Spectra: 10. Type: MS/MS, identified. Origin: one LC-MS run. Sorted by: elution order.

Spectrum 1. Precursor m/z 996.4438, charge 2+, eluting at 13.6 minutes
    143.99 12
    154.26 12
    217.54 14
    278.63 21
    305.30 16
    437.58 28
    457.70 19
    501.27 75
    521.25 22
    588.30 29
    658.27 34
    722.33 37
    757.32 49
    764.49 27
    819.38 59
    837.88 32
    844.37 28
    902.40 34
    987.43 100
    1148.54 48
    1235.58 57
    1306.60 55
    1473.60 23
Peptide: STEGSSHASSEISGSSPQEK
Confidence: strong
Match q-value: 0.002 | Residues whose order the peaks leave open: S1-T2, G4-S6, S10-I12, S13-S15, P17-K20
Annotated peaks: y4 at 501.27, y5 at 588.30, y14++ at 722.33, b8 at 757.32, y8 at 819.38, y17++ at 837.88, y18++ at 902.40, parent-H2O++ at 987.43, y11 at 1148.54, y12 at 1235.58, y13 at 1306.60, b16-H2O at 1473.60

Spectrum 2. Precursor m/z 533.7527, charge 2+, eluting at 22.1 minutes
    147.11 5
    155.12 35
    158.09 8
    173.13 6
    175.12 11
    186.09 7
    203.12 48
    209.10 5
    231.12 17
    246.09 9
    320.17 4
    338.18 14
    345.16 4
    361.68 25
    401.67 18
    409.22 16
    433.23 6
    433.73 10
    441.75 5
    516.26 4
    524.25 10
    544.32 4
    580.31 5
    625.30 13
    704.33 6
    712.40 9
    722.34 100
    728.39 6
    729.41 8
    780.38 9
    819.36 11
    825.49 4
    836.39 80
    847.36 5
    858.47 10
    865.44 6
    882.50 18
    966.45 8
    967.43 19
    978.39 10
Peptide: VMNPTDAYR
Confidence: very strong
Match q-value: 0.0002 | Residues whose order the peaks leave open: none
Annotated peaks: y1-NH3 at 158.09, y1 at 175.12, a2 at 203.12, b2 at 231.12, internal MN at 246.09, y2-H2O at 320.17, y2 at 338.18, b3 at 345.16, y6++ at 361.68, y3 at 409.22, y4 at 524.25, y5 at 625.30, y6-H2O at 704.33, y6 at 722.34, y7-NH3 at 819.36, y7 at 836.39, y8 at 967.43

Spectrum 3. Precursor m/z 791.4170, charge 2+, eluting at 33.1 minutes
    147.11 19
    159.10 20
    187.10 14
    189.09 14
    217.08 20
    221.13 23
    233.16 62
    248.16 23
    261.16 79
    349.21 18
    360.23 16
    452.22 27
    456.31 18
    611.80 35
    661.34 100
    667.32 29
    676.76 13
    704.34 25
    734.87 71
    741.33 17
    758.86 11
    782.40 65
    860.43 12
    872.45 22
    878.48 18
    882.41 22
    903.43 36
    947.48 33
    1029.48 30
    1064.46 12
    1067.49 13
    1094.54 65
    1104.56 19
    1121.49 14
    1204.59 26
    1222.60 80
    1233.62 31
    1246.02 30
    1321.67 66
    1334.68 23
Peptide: IFVQFSRPEETTK
Confidence: very strong
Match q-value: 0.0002 | Residues whose order the peaks leave open: S6-R7, P8-E10
Annotated peaks: y1 at 147.11, a2 at 233.16, y2 at 248.16, b2 at 261.16, y3 at 349.21, b3 at 360.23, y10++ at 611.80, y11++ at 661.34, y6 at 704.34, y12++ at 734.87, parent-H2O++ at 782.40, b7 at 878.48, y8 at 947.48, y9 at 1094.54, y10-H2O at 1204.59, y10 at 1222.60, b10 at 1233.62, y11 at 1321.67, b11 at 1334.68

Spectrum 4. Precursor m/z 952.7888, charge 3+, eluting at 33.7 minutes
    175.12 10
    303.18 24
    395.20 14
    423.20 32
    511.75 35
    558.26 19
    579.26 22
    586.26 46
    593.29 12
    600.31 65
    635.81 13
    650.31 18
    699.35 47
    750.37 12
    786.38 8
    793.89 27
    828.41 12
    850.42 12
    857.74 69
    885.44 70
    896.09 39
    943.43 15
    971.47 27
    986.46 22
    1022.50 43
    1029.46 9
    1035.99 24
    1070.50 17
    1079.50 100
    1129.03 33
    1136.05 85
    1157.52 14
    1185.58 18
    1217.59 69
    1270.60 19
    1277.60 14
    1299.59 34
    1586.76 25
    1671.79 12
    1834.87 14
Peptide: AVDHYLSENQISTVNYHGEVPAEQR
Confidence: very strong
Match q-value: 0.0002 | Protein: DEAD-box ATP-dependent RNA helicase 39 (RH39, Q56X76) | Location: 385-409 | Species: Arabidopsis thaliana | Residues whose order the peaks leave open: A1-V2, T13-V14, P21-E23
Annotated peaks: y1 at 175.12, y2 at 303.18, a4 at 395.20, b4 at 423.20, y9++ at 511.75, a5 at 558.26, b10++ at 579.26, b5 at 586.26, y10++ at 593.29, y5 at 600.31, b11++ at 635.81, y11++ at 650.31, b6 at 699.35, y13++ at 750.37, b7 at 786.38, y14++ at 793.89, y7 at 828.41, y15++ at 850.42, y22+++ at 857.74, y8 at 885.44, y23+++ at 896.09, y17++ at 971.47, b17++ at 986.46, y9 at 1022.50, b9 at 1029.46, y18++ at 1035.99, b19-H2O++ at 1070.50, b19++ at 1079.50, b20++ at 1129.03, y20++ at 1136.05, b10 at 1157.52, y21++ at 1217.59, b11 at 1270.60, b23++ at 1277.60, y11 at 1299.59, y14 at 1586.76, b15 at 1671.79, b16 at 1834.87

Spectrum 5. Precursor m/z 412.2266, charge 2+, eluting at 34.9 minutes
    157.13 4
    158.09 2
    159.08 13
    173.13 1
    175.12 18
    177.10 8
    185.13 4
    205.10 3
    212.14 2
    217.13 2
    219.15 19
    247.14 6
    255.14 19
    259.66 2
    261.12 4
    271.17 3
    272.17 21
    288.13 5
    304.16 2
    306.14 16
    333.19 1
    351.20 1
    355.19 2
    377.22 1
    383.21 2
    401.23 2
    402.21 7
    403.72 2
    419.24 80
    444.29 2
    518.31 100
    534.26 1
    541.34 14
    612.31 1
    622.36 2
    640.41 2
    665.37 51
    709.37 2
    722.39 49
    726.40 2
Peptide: TGFVFPR
Confidence: very strong
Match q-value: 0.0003 | Residues whose order the peaks leave open: none
Annotated peaks: y1-NH3 at 158.09, b2 at 159.08, y1 at 175.12, internal GF-CO at 177.10, internal GF at 205.10, internal FV-CO at 219.15, internal FV at 247.14, y2-NH3 at 255.14, y4++ at 259.66, y2 at 272.17, b3-H2O at 288.13, internal GFV at 304.16, b3 at 306.14, y5++ at 333.19, y3-H2O at 401.23, y3-NH3 at 402.21, y3 at 419.24, y4 at 518.31, y5 at 665.37, y6 at 722.39

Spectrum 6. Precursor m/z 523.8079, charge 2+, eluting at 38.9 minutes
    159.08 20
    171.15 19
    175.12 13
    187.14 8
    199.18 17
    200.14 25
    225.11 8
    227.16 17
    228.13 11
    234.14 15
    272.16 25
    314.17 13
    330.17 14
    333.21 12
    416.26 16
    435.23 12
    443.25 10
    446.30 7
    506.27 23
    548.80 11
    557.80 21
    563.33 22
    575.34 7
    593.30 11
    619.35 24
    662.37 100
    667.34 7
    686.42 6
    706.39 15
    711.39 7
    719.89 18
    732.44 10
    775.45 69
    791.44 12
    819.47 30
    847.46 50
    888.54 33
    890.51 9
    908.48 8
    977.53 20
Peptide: SALLSELVSK
Confidence: very strong
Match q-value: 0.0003 | Residues whose order the peaks leave open: S1-A2, S9-K10
Annotated peaks: b2 at 159.08, y2 at 234.14, b3 at 272.16, internal LSE at 330.17, y3 at 333.21, internal LLSE at 443.25, y4 at 446.30, y5 at 575.34, y6 at 662.37, y7 at 775.45, y8 at 888.54

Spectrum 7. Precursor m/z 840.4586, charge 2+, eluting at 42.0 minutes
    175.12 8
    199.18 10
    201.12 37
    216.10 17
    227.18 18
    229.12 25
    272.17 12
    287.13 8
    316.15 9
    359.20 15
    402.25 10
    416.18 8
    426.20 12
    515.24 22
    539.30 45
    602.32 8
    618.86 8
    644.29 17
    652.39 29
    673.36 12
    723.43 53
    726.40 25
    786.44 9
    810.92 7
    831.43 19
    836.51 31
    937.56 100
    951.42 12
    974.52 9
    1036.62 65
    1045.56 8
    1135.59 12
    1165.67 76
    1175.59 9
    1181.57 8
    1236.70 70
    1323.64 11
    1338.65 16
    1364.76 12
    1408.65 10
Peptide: DLSQAEVTLAIHNLR
Confidence: very strong
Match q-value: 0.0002 | Residues whose order the peaks leave open: D1-L2, N13-L14
Annotated peaks: y1 at 175.12, a2 at 201.12, internal SQ at 216.10, b2 at 229.12, internal SQA at 287.13, b3 at 316.15, y3 at 402.25, internal SQAE at 416.18, b4-H2O at 426.20, y4 at 539.30, y11++ at 618.86, b6 at 644.29, y5 at 652.39, y6 at 723.43, y13++ at 726.40, y7 at 836.51, y8 at 937.56, y9 at 1036.62, y10 at 1165.67, y11 at 1236.70, y12 at 1364.76

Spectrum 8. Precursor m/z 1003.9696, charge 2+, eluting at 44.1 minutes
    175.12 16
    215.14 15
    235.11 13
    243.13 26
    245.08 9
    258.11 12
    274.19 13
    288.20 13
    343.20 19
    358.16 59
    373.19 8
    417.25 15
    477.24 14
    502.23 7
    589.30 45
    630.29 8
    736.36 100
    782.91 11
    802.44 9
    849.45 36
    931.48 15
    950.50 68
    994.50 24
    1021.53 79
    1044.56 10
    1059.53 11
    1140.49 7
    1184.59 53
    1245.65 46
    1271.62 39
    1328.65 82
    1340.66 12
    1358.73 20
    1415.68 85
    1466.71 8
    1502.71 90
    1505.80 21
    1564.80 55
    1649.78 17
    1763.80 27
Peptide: IEDFSSGSYATIFGDEIR
Confidence: very strong
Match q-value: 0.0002 | Residues whose order the peaks leave open: I1-E2, G14-D15
Annotated peaks: y1 at 175.12, a2 at 215.14, internal FS at 235.11, b2 at 243.13, internal ED at 245.08, y2 at 288.20, b3 at 358.16, y3 at 417.25, y5 at 589.30, y6 at 736.36, y7 at 849.45, y8 at 950.50, y9 at 1021.53, b11-H2O at 1140.49, y10 at 1184.59, y11 at 1271.62, y12 at 1328.65, y13 at 1415.68, y14 at 1502.71, y15 at 1649.78

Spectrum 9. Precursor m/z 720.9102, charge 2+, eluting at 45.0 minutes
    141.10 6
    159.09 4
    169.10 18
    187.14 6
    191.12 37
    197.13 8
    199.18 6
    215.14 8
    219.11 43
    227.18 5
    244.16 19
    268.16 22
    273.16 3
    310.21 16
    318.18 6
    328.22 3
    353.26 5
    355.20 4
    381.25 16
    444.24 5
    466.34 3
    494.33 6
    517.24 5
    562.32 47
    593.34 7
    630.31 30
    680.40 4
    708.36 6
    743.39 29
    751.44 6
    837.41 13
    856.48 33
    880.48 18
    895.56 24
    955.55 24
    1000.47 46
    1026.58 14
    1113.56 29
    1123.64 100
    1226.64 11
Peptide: AFVPAVLLGEAEPK
Confidence: very strong
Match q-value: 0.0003 | Residues whose order the peaks leave open: A1-F2, G9-E10, A11-E12, P13-K14
Annotated peaks: internal PA-CO at 141.10, internal PA at 169.10, a2 at 191.12, internal VP at 197.13, internal LL-CO at 199.18, b2 at 219.11, internal LL at 227.18, y2 at 244.16, internal VPA at 268.16, b3 at 318.18, y3-H2O at 355.20, internal PAVL at 381.25, y4 at 444.24, internal PAVLL at 494.33, y11++ at 562.32, y6 at 630.31, y7 at 743.39, y8 at 856.48, y9 at 955.55, y10 at 1026.58, y11 at 1123.64

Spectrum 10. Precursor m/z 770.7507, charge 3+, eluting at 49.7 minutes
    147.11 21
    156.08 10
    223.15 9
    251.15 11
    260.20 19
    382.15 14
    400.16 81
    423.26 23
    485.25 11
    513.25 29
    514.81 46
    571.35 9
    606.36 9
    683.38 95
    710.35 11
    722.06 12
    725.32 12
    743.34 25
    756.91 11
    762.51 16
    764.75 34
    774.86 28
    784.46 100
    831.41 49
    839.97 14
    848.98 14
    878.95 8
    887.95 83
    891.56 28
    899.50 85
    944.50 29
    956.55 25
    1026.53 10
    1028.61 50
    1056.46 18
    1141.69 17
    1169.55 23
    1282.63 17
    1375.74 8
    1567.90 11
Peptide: FDHITEPSELIHELLIYLK
Confidence: very strong
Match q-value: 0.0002 | Residues whose order the peaks leave open: F1-D2, P7-E9
Annotated peaks: y1 at 147.11, internal HI-CO at 223.15, internal HI at 251.15, y2 at 260.20, b3-H2O at 382.15, b3 at 400.16, y3 at 423.26, a4 at 485.25, b4 at 513.25, y8++ at 514.81, y9++ at 571.35, y17+++ at 683.38, b12++ at 710.35, b6-H2O at 725.32, b6 at 743.34, y6 at 762.51, parent-H2O+++ at 764.75, b13++ at 774.86, y13++ at 784.46, b14++ at 831.41, y14-H2O++ at 839.97, y14++ at 848.98, b15-H2O++ at 878.95, b15++ at 887.95, y7 at 891.56, y15++ at 899.50, b16++ at 944.50, y8 at 1028.61, b9 at 1056.46, y9 at 1141.69, b10 at 1169.55, b11 at 1282.63, y13 at 1567.90

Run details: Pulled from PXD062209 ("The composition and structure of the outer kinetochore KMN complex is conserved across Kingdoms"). Organism of origin: Arabidopsis thaliana. The protease used was trypsin. The peptides were measured on Q Exactive.